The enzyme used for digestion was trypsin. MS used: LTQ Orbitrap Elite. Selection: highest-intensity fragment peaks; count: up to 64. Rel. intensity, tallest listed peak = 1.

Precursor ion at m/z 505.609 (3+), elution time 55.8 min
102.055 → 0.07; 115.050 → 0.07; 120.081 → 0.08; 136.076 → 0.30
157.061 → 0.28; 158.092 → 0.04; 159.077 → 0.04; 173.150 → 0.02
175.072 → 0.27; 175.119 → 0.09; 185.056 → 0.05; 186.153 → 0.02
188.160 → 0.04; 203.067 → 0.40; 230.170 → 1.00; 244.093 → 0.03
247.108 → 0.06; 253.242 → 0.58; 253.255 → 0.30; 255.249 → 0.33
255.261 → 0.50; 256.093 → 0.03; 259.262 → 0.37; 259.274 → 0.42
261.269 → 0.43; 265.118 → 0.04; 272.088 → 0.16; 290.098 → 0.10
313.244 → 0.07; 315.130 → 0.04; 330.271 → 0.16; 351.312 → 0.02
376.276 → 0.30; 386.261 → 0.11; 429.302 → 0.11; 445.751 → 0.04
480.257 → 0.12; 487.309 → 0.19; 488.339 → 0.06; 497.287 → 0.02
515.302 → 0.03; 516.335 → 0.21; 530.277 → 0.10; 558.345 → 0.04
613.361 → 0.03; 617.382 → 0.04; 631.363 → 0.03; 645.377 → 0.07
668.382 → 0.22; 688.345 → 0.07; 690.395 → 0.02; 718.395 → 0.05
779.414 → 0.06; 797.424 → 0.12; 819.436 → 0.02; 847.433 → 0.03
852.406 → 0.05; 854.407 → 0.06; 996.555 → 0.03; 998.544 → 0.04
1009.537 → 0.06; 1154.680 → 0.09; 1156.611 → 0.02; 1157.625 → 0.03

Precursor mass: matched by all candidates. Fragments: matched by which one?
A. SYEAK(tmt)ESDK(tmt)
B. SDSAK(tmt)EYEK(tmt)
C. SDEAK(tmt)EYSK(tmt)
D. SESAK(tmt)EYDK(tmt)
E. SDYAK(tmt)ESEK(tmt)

Select B (SDSAK(tmt)EYEK(tmt)). Tally of matched b and y ions: 1 for A, 9 for B, 2 for C, 1 for D and 2 for E.

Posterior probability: 0.99
Fragment ions:
376.276 y1
668.382 y3
797.424 y4
1154.680 y5
613.361 y6^2+
203.067 b2
290.098 b3
718.395 b5
847.433 b6
487.309 y2-H2O
779.414 y4-H2O
185.056 b2-H2O
272.088 b3-H2O
175.072 a2
690.395 a5
819.436 a6
516.335 internal SAK(tmt)
558.345 internal AK(tmt)E
631.363 internal DSAK(tmt)
645.377 internal SAK(tmt)E
102.055 Imm-E
136.076 Imm-Y
230.170 whole tag